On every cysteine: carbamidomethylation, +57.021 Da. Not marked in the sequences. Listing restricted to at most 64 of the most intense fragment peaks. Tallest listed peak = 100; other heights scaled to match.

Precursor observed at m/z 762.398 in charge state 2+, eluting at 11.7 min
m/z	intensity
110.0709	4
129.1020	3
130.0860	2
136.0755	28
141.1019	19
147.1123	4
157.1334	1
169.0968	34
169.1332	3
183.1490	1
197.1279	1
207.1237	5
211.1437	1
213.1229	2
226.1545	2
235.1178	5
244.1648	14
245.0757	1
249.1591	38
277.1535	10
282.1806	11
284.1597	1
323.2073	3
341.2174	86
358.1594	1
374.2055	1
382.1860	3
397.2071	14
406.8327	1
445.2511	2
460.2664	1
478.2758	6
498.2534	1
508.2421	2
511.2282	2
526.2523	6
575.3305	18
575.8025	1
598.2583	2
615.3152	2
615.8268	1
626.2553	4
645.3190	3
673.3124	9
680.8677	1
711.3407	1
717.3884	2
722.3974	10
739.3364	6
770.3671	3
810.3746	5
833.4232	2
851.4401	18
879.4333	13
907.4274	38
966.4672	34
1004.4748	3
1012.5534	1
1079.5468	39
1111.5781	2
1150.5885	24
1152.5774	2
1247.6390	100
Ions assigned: y1 +K = 147.1123 | y2 +P = 244.1648 | y3 +P = 341.2174 | y4 +H = 478.2758 | y5 +P = 575.3305 | y6 +F = 722.3974 | y7 +E = 851.4401 | y8 +D = 966.4672 | y9 +L = 1079.5468 | y10 +A = 1150.5885 | y10++ = 575.8025 | y11 +P = 1247.6390 | y12++ +L = 680.8677 | b2 +YL = 277.1535 | b3 +P = 374.2055 | y1-H2O = 129.1020 | y1-NH3 = 130.0860 | y2-H2O = 226.1545 | y3-H2O = 323.2073 | y4-H2O = 460.2664 | y7-H2O = 833.4232 | y11-H2O++ = 615.3152 | a2 = 249.1591 | PA-CO internal = 141.1019 | PA internal = 169.0968 | LP-CO internal = 183.1490 | PH-CO internal = 207.1237 | LP internal = 211.1437 | PH internal = 235.1178 | DE internal = 245.0757 | LPA internal = 282.1806 | LDE internal = 358.1594 | FPH internal = 382.1860 | PALD internal = 397.2071 | EFPH internal = 511.2282 | PALDE internal = 526.2523 | H immonium = 110.0709 | Y immonium = 136.0755
Top candidate: YLPALDEFPHPPK
P(correct): 99%
Not ruled out: -
Mods: none; Elemental formula: C74H106N16O19; Calculated mass: 1522.7820 Da; Intensity explained: 83%; Backbone bonds with an ion: 12 of 12; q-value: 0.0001; Measured neutral mass: 1522.781 Da; Residues the ladder does not order: none

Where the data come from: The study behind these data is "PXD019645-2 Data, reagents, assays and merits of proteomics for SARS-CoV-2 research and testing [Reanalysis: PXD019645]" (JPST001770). Digestion: trypsin. MS/MS acquired on Orbitrap Fusion Lumos.